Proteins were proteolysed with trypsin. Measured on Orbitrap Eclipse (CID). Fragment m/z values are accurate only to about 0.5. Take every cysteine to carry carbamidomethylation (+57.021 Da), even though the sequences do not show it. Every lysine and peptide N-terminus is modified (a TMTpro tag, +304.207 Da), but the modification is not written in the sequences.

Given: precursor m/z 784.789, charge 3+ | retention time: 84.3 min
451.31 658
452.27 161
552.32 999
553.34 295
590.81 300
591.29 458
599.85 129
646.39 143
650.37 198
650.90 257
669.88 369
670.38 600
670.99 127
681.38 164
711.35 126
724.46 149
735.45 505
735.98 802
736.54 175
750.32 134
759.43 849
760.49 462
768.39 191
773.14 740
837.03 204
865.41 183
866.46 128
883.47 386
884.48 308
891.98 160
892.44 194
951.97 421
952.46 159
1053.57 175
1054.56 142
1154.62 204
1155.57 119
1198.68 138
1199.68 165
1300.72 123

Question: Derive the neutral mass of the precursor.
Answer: The expression (m/z − 1.00728) × 3 evaluates to 2351.345 Da.

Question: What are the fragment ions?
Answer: 451.31 is y1, 452.27 is y1 isotope, 552.32 is y2, 553.34 is y2 isotope, 590.81 is b9-H2O 2+, 599.85 is b9 2+, 646.39 is b3, 650.37 is b10 2+, 669.88 is b11-H2O 2+, 681.38 is y3, 735.45 is b12 2+, 759.43 is b4, 760.49 is b4 isotope, 768.39 is y4, 865.41 is y5-H2O, 883.47 is y5, 891.98 is b15-H2O 2+, 951.97 is b16 2+, 1053.57 is y7, 1054.56 is y7 isotope, 1154.62 is y8, 1155.57 is y8 isotope, 1198.68 is b9

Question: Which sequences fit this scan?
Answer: EVLLPAGTITGIDSETK [0.99]

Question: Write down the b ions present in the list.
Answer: b3, b4, b9, b10, b12 and b16.

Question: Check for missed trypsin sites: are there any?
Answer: No missed cleavages.